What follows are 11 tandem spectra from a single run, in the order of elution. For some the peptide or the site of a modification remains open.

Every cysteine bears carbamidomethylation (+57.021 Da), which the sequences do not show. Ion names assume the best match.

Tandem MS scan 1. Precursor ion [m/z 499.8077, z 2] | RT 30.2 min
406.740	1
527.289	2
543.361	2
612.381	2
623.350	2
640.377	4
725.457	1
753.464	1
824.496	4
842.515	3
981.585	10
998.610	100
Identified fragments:
y5 543.361
y8 +GLE 842.515
b5 527.289
b6 +L 640.377
b7 +I 753.464
b8 +A 824.496
b6-NH3 623.350
a6 612.381
prec 998.610
Ranked matches:
1) RGLEALIAR | 0.90
Modifications: none
Share of listed intensity explained: 91%
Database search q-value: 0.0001
Protein: DUF1285 domain-containing protein (CCNA_00411, A0A0H3C596)
Order taken from the database: G2-E4

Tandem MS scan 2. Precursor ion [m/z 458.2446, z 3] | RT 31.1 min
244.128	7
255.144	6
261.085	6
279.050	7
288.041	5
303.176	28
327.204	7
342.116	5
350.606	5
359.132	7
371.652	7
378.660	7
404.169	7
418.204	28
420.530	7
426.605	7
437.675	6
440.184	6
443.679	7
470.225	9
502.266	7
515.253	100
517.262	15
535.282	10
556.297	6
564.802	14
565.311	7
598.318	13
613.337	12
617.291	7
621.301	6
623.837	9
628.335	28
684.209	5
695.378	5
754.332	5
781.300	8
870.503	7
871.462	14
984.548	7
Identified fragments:
y3 +GAR 303.176
y4 +D 418.204
y5 +P 515.253
y6 +L 628.335
y8 +DK 871.462
y9 +L 984.548
y11^2 +GS 564.802
y12^2 +P 613.337
b5 502.266
b6 +D 617.291
y11-NH3^2 556.297
internal DK 244.128
internal PGSLD 470.225
internal PGSLDK 598.318
Ranked matches:
1) FPGSLDKLPDGAR | 0.99
Modifications: none
Share of listed intensity explained: 61%
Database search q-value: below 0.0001
Protein: MAPEG family protein (CCNA_03010, A0A0H3CC08)
Order taken from the database: G3-S4, G11-R13

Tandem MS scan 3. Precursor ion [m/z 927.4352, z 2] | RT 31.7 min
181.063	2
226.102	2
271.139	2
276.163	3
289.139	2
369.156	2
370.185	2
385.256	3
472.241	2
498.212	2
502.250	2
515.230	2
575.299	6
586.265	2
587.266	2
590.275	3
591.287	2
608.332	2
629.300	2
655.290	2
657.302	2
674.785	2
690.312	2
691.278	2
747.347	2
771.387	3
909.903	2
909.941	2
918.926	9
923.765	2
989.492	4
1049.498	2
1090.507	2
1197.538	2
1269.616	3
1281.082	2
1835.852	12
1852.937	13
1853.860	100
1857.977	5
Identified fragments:
y2 +TR 276.163
y5 +MPA 575.299
y7 +GD 747.347
b4 515.230
b5 +A 586.265
b6 +A 657.302
b3-H2O 369.156
b10-NH3 1090.507
prec-NH3^2 918.926
prec 1853.860
Ranked matches:
1) EWAQAAHAELGDMPATR | 0.90
Modifications: none
Share of listed intensity explained: 60%
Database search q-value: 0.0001
Protein: Transmembrane protein (CCNA_03286, A0A0H3CCR4)
Order taken from the database: E1-Q4, H7-L10, G11-D12, M13-A15, T16-R17

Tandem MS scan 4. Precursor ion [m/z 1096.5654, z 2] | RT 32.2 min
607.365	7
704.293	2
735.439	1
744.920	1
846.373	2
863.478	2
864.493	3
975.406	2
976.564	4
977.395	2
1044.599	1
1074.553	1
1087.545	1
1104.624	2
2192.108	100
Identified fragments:
y5 607.365
y6 +Q 735.439
y7 +Q 863.478
y8 +L 976.564
y9 +Q 1104.624
y13^2 744.920
b6 704.293
b8 +AA 846.373
b9 +E 975.406
prec-H2O^2 1087.545
prec 2192.108
Ranked matches:
1) VVTCEDAAELQLQQPHVVR | 0.90
Modifications: only the fixed ones
Share of listed intensity explained: 95%
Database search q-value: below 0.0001
Protein: Pilus assembly ATPase CpaF (cpaF, A0A0H3CDS2)
Order taken from the database: V1-D6, P15-R19

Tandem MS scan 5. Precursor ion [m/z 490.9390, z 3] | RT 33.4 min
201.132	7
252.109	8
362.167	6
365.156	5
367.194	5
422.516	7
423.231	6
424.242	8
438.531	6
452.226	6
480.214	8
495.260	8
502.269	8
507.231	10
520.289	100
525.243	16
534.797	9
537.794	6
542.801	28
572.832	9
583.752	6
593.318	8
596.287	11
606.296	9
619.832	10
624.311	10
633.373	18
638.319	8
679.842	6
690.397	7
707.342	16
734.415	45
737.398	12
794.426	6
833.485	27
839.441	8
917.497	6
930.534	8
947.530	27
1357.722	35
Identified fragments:
y3 +FTR 423.231
y4 +P 520.289
y5 +L 633.373
y6 +T 734.415
y7 +V 833.485
y8 +N 947.530
y9^2 +H 542.801
y10^2 +T 593.318
y12 +TA 1357.722
b6 638.319
b7 +V 737.398
y4-H2O 502.269
y11-H2O^2 619.832
internal HN 252.109
internal THNV 452.226
Ranked matches:
1) ITATHNVTLPFTR | 0.99
Modifications: none
Share of listed intensity explained: 63%
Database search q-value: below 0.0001
Protein: Alpha-glucosidase (CCNA_00838, A0A0H3C6M8)
Order taken from the database: T2-A3, F11-R13

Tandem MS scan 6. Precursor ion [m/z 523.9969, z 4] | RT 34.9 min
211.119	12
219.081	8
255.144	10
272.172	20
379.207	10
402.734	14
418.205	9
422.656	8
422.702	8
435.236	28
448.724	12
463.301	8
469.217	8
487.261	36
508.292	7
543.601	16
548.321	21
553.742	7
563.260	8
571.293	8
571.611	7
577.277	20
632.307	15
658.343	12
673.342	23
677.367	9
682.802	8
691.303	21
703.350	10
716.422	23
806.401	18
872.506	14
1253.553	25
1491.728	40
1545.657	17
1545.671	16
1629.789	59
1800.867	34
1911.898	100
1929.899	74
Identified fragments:
y2 +PR 272.172
y3 +Y 435.236
y4 +L 548.321
y5 +E 677.367
y6 +E 806.401
y11 1491.728
y12^3 +H 543.601
y13^3 +T 577.277
y14 +A 1800.867
y15 +E 1929.899
b12 1545.657
y2-NH3 255.144
y3-NH3 418.205
y10-NH3^2 673.342
y15-H2O 1911.898
Ranked matches:
1) YEATHEDRVWEELYPR | 0.99
Modifications: none
Share of listed intensity explained: 55%
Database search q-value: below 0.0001
Protein: Bifunctional protein PutA (putA, A0A0H3C5Q1)
Order taken from the database: E6-W10, P15-R16

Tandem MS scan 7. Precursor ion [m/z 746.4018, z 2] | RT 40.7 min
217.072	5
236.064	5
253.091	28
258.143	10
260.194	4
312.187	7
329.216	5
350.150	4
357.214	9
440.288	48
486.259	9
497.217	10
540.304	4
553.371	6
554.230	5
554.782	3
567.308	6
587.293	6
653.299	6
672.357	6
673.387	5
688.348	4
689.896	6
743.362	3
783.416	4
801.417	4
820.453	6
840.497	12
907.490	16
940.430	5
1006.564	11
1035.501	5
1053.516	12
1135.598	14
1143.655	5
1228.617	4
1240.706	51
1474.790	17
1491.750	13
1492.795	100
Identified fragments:
y2 +LK 260.194
y6 673.387
y7 +F 820.453
y8 +S 907.490
y9 +V 1006.564
y10 +E 1135.598
b3 +SIG 258.143
b4 +V 357.214
b5 +E 486.259
b7 +VS 672.357
b6-H2O 567.308
b8-H2O 801.417
a4 329.216
Ranked matches:
1) SIGVEVSFGNEILK | 0.99
Modifications: none
Share of listed intensity explained: 21%
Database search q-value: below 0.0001
Protein: Aspartate-semialdehyde dehydrogenase (asd, A0A0H3C356)
Order taken from the database: S1-G3, G9-I12, L13-K14
Looks chimeric with: DHPFGVWTLPPVK [z=2] - b2 253.091, y4 440.288, b4 497.217, y5 553.371, y7 840.497, b8 940.430, b9 1053.516, y10 1143.655, y11 1240.706

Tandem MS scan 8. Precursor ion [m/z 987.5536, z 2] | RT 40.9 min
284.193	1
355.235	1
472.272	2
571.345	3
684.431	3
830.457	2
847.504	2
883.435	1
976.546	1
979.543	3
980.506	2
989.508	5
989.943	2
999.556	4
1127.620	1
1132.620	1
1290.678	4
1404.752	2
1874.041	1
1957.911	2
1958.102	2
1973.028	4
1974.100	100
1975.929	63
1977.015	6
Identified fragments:
y10 999.556
y11 +Q 1127.620
y12 +Y 1290.678
b4 472.272
b5 +V 571.345
b6 +I 684.431
b7 +Y 847.504
b7-NH3 830.457
prec 1974.100
Ranked matches:
1) TKELVIYQGLNAALLDGR | 0.90
Modifications: none
Share of listed intensity explained: 56%
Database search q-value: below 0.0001
Protein: Vitamin B12 receptor (CCNA_01826, A0A0H3C7I0)
Order taken from the database: T1-L4, G9-R18

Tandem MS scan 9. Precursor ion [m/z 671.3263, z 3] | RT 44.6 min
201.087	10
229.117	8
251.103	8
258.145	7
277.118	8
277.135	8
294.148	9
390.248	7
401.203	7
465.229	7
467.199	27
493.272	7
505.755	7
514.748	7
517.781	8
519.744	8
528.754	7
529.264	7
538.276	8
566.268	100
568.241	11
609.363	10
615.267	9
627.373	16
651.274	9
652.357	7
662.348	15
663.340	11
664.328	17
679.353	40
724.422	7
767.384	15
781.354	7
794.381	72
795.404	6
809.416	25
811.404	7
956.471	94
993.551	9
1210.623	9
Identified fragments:
y7 956.471
b5 467.199
b6 +V 566.268
b7 +L 679.353
b8 +D 794.381
b10^2 +YV 528.754
y2-H2O 258.145
y5-H2O 662.348
y5-NH3 663.340
a6 538.276
internal LD 229.117
internal FE 277.118
internal FEQY 568.241
Ranked matches:
1) HGNTGVLDYVFEQYLEK | 0.90
Modifications: none
Share of listed intensity explained: 62%
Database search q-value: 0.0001
Protein: Protein tyrosine phosphatase CtpA (ctpA, A0A0H3C5L5)
Order taken from the database: H1-G5, Y9-V10, F11-K17

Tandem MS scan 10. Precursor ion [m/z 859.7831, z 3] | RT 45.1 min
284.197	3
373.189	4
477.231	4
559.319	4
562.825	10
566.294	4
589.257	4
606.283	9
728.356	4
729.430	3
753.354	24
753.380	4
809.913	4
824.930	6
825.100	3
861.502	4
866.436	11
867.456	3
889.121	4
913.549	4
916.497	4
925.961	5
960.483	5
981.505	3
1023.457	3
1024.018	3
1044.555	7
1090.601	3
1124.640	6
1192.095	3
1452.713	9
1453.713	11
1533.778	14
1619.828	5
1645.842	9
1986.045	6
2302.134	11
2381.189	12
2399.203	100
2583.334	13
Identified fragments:
y5 559.319
y7 +AV 729.430
y9 +AL 913.549
y11 +PN 1124.640
y11^2 562.825
b14 1453.713
b19^2 960.483
Ranked matches:
1) KHPNVEALASSGFDPNALAVLAEAR | 0.60

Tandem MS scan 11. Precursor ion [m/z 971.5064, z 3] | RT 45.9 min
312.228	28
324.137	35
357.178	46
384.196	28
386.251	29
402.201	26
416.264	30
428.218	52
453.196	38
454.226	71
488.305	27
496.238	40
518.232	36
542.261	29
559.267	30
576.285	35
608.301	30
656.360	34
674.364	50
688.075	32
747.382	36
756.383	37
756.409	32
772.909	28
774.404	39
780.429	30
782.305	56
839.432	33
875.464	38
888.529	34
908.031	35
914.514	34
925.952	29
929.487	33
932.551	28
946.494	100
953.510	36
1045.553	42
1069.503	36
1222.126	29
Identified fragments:
y3 +QIR 416.264
y7 774.404
y8 +T 875.464
y9 +A 946.494
y10 +V 1045.553
b6 559.267
y7-H2O 756.409
y9-NH3 929.487
b5-H2O 454.226
internal AADV 357.178
Ranked matches:
1) DAATISPPEQALFVAAADVVATTGEAQIR | 0.60

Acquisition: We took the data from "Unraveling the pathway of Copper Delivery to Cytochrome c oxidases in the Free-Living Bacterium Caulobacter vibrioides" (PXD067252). This sample is of Caulobacter vibrioides NA1000 origin. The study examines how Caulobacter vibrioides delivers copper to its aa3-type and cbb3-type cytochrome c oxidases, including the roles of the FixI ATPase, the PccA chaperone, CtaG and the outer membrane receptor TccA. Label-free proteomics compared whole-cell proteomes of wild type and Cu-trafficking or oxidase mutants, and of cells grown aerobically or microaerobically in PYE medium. Recorded for this sample: strain: NA1000; material: whole cells. Proteolysis was carried out with trypsin. Measured on timsTOF Pro.